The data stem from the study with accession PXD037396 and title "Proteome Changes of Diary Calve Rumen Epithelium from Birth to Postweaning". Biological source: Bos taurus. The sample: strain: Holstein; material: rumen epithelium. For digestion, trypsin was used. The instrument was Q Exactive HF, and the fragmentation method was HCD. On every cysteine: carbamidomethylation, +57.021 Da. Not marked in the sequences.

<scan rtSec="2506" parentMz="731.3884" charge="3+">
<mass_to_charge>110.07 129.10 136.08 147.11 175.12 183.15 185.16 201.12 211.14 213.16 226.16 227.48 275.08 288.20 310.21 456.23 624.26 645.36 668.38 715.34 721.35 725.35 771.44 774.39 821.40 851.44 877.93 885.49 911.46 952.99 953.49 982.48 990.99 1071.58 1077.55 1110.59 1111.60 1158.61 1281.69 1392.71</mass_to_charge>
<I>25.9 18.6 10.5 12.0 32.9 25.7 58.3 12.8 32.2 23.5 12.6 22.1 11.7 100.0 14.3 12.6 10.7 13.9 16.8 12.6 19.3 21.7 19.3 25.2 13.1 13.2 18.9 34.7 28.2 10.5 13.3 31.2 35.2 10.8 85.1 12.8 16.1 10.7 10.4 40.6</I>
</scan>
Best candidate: KPLVLCGDLN[+0.9840]VAHEEIDLR
Conf.: 90%
Could also be: none close
Chemical formula: C95H158N26O31S; Mass error: +5.8 ppm; Protein match: DNA repair nuclease/redox regulator APEX1 (APEX1, P23196); Position in protein: 203-221; Observed mass: 2191.143 Da; Residues the ladder does not order: K1-P2, L3-V4, C6-N10, E15-D17
Peak assignments: y(1) = 175.12, y(2) = 288.20, y(5) = 645.36, y(6) = 774.39, y(7) = 911.46, y(7)++ = 456.23, y(8) = 982.48, y(14)++ = 821.40, y(15)++ = 877.93, b(2) = 226.16, b(10) = 1111.60, b(12) = 1281.69, b(17)++ = 952.99, b(4)-NH3++ = 211.14, internal-LV-CO = 185.16, internal-LV = 213.16, internal-PLV = 310.21, immonium H = 110.07, b(17)++ iso1 = 953.49